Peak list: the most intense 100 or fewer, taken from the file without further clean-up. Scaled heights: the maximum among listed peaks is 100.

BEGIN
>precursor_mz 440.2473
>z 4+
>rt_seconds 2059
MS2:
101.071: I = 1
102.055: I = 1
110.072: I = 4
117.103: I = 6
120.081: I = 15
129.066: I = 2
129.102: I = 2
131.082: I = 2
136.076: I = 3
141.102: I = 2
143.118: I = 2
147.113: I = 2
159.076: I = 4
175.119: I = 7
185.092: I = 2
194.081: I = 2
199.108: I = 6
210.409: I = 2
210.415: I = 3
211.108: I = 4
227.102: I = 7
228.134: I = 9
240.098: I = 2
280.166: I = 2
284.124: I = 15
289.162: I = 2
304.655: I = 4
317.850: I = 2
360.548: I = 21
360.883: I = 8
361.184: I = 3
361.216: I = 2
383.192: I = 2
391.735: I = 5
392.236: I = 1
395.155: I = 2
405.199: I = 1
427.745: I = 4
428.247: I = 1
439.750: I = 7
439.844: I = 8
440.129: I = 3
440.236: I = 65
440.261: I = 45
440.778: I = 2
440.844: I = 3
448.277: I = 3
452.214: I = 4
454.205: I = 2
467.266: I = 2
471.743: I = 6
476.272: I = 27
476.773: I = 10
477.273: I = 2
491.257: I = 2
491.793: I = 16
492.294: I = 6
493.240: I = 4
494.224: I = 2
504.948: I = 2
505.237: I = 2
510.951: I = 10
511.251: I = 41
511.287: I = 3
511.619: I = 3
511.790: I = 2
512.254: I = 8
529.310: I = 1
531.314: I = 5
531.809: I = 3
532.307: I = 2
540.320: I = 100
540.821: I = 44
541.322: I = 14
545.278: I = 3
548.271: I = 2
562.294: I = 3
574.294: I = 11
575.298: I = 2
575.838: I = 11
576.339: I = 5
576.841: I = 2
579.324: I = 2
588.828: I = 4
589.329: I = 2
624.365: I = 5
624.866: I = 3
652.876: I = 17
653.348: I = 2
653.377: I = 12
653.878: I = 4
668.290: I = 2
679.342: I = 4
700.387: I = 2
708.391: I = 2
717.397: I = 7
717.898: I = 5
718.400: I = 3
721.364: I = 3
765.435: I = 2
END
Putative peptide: VQPEGPAPSLPRPERK (99%)
Modified residues: none | Formula: C77H128N24O23 | Calculated monoisotopic mass: 1756.9584 Da | Cleavages seen: 11 of 15 | Protein's organism: Homo sapiens | Observed mass: 1756.960 Da
Peaks accounted for:
540.320: y9^2
540.821: y9^2 iso1
511.251: b5
360.548: y9^3
652.876: y12^2
491.793: y8^2
284.124: int. PEG
541.322: y9^2 iso2
653.377: y12^2 iso1
575.838: y10^2
510.951: y14^3
228.134: b2
360.883: y9^3 iso1
717.397: y13^2
227.102: int. PE
492.294: y8^2 iso1
199.108: int. PE-CO
624.365: y11^2
531.314: y9-H2O^2
717.898: y13^2 iso1
576.339: y10^2 iso1
391.735: y6^2
211.108: b2-NH3
452.214: int. PEGPA
653.878: y12^2 iso2
679.342: b7
493.240: b5-H2O
448.277: y7^2
531.809: y9-NH3^2
718.400: y13^2 iso2
511.287: y14^3 iso1
624.866: y11^2 iso1
511.619: y14^3 iso2
129.102: y1-H2O
361.216: y9^3 iso2
765.435: y6-NH3
708.391: y13-H2O^2
576.841: y10^2 iso2
185.092: int. PS
532.307: y9-NH3^2 iso1
147.113: y1
494.224: b5-NH3
102.055: imm E
101.071: imm Q
529.310: y4
392.236: y6^2 iso1

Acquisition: Sample from Homo sapiens. Conditions of this sample: strain: U2OS; material: cells; method: Q Exactive HF. Proteins were cut into peptides with trypsin. Fragmented by HCD.